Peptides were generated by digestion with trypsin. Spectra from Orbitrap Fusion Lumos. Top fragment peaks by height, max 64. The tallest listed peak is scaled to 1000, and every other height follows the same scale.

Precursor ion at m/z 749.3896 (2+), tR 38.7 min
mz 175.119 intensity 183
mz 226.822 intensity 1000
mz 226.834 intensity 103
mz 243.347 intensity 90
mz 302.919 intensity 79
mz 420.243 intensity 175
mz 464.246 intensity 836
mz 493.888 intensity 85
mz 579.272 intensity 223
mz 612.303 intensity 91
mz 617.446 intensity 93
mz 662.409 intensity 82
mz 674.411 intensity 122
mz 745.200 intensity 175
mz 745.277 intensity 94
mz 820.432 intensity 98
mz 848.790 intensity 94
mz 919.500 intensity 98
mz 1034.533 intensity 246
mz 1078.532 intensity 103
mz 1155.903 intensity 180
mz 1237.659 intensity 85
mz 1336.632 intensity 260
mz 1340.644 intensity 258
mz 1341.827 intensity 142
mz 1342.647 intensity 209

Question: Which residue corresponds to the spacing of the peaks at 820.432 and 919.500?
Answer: Observed difference: 99.068. Matching residue: valine (V). Residue mass: 99.068.

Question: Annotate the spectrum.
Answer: 175.119 is y1, 464.246 is y4, 579.272 is y5, 1078.532 is y10, 420.243 is b1, 820.432 is b5, 919.500 is b6, 1034.533 is b7

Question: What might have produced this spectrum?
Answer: [TMTpro]-DVETAVN[Deamidated]STTR (prob. 0.99)

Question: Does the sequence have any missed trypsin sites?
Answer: Zero.

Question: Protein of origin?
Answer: Dihydroorotase (pyrC, Q6MJT0), residues 216 to 226.

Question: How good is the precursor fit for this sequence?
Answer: The computed m/z is 749.3894; the error is therefore +0.2 ppm.